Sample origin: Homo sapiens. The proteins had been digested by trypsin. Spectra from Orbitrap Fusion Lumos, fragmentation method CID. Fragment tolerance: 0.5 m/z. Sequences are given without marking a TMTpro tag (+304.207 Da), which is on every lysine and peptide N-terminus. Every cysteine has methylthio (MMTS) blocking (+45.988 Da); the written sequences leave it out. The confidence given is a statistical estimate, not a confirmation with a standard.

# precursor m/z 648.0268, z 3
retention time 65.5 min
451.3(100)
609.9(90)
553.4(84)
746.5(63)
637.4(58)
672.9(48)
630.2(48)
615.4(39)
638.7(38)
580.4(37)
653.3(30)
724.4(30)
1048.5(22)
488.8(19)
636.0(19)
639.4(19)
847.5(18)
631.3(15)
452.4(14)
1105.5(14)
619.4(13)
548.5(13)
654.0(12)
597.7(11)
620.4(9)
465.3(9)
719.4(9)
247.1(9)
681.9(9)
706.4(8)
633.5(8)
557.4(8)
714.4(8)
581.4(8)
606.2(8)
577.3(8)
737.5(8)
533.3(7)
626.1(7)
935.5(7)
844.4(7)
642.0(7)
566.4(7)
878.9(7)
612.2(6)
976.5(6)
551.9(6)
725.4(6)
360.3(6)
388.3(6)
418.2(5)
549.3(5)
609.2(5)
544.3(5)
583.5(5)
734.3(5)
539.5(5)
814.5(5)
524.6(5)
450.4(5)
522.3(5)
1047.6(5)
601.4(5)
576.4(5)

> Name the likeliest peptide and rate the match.
TAELQEELSGEK (very strong)

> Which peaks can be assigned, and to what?
451.3 y1; 580.4 y2; 637.4 y3; 724.4 y4; 548.5 y7(2+); 612.2 y8(2+); 606.2 b3; 719.4 b4; 847.5 b5; 976.5 b6; 488.8 b6(2+); 1105.5 b7; 553.4 b7(2+); 609.9 b8(2+); 653.3 b9(2+); 681.9 b10(2+); 746.5 b11(2+); 619.4 y3-18; 706.4 y4-18; 544.3 b7-18(2+); 672.9 b10-18(2+); 737.5 b11-18(2+); 452.4 y1+i; 581.4 y2+i; 725.4 y4+i

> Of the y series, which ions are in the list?
y1, y2, y3, y4, y7 and y8.

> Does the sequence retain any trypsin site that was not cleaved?
Zero.